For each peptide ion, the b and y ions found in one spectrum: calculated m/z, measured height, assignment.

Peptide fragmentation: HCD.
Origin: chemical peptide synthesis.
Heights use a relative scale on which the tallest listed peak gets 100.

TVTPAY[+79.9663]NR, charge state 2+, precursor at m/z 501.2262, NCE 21
201.123 (43) (b2+)
302.171 (40) (b3+)
350.644 (36) (y5++)
401.168 (100) (y6++)
532.192 (1) (y3+)
603.229 (4) (y4+)
700.281 (88) (y5+)
801.329 (59) (y6+)

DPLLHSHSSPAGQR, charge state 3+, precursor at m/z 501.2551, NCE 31
175.119 (6) (y1+)
213.087 (24) (b2+)
264.648 (40) (y5++)
308.164 (8) (y6++)
326.171 (27) (b3+)
360.199 (13) (y3+)
400.706 (10) (b7++)
420.210 (8) (y8++)
431.236 (23) (y4+)
439.255 (7) (b4+)
444.222 (10) (b8++)
463.726 (18) (y9++)
487.738 (3) (b9++)
528.289 (100) (y5+)
532.255 (59) (y10++)
576.314 (5) (b5+)
588.797 (49) (y11++)
615.321 (30) (y6+)
645.339 (45) (y12++)
663.346 (3) (b6+)
702.353 (39) (y7+)
800.405 (2) (b7+)
839.412 (22) (y8+)
926.444 (23) (y9+)
974.469 (1) (b9+)
1063.503 (2) (y10+)

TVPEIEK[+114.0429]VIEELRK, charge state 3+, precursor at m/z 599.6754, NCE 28
201.123 (10) (b2+)
394.237 (1) (y6++)
416.298 (1) (y3+)
545.341 (2) (y4+)
674.383 (5) (y5+)
685.904 (5) (y10++)
750.425 (3) (y11++)
787.467 (3) (y6+)
798.951 (100) (y12++)
886.536 (1) (y7+)

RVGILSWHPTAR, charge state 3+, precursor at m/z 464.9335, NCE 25
222.632 (6) (y4++)
291.161 (13) (y5++)
444.257 (100) (y4+)
475.272 (32) (b8++)
539.366 (3) (b5+)
581.315 (10) (y5+)
626.398 (13) (b6+)
812.478 (26) (b7+)

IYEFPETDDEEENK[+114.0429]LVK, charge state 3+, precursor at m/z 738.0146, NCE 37
147.113 (41) (y1+)
246.181 (32) (y2+)
277.155 (100) (b2+)
359.265 (20) (y3+)
406.197 (41) (b3+)
553.266 (3) (b4+)
601.403 (20) (y4+)
609.304 (2) (y9++)
650.318 (2) (b5+)
715.446 (30) (y5+)
830.389 (17) (y13++)
844.489 (26) (y6+)
903.923 (3) (y14++)
973.531 (23) (y7+)
1102.574 (18) (y8+)
1217.601 (20) (y9+)
1332.628 (17) (y10+)
1433.675 (24) (y11+)
1562.718 (10) (y12+)
1659.771 (6) (y13+)

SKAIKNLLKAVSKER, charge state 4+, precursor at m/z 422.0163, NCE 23
175.119 (2) (y1+)
216.134 (11) (b2+)
260.148 (2) (y4++)
264.679 (1) (b5++)
287.171 (2) (b3+)
304.162 (3) (y2+)
321.700 (2) (b6++)
345.201 (3) (y6++)
348.557 (1) (y9+++)
378.242 (1) (b7++)
386.572 (8) (y10+++)
389.592 (1) (b11+++)
400.255 (10) (b4+)
409.248 (9) (y7++)
429.270 (7) (y11+++)
432.257 (3) (y3+)
461.301 (2) (b13+++)
465.790 (12) (y8++)
466.965 (10) (y12+++)
490.644 (100) (y13+++)
519.289 (7) (y4+)
522.332 (8) (y9++)
528.350 (3) (b5+)
534.350 (2) (b10++)
579.354 (10) (y10++)
618.357 (1) (y5+)
643.401 (6) (y11++)
689.394 (2) (y6+)

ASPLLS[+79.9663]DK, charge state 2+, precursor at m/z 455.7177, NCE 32
147.113 (100) (y1+)
159.076 (79) (b2+)
262.140 (26) (y2+)
376.683 (62) (y6++)
429.138 (6) (y3+)
752.359 (38) (y6+)

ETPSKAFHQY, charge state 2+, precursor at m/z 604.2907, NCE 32
182.081 (5) (y1+)
231.098 (14) (b2+)
310.140 (18) (y2+)
397.203 (5) (y6++)
440.719 (12) (y7++)
447.199 (26) (y3+)
449.725 (6) (b8++)
489.246 (100) (y8++)
513.754 (6) (b9++)
539.769 (9) (y9++)
594.267 (8) (y4+)
614.314 (2) (b6+)
665.304 (15) (y5+)
761.383 (1) (b7+)
793.399 (11) (y6+)
880.431 (26) (y7+)
898.442 (4) (b8+)
977.484 (32) (y8+)

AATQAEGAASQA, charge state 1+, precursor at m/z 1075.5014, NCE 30
143.081 (24) (b2+)
218.114 (49) (y2+)
244.129 (21) (b3+)
305.146 (17) (y3+)
372.188 (63) (b4+)
443.225 (91) (b5+)
504.241 (29) (y6+)
572.267 (45) (b6+)
629.289 (62) (b7+)
700.326 (100) (b8+)
771.363 (48) (b9+)
858.395 (48) (b10+)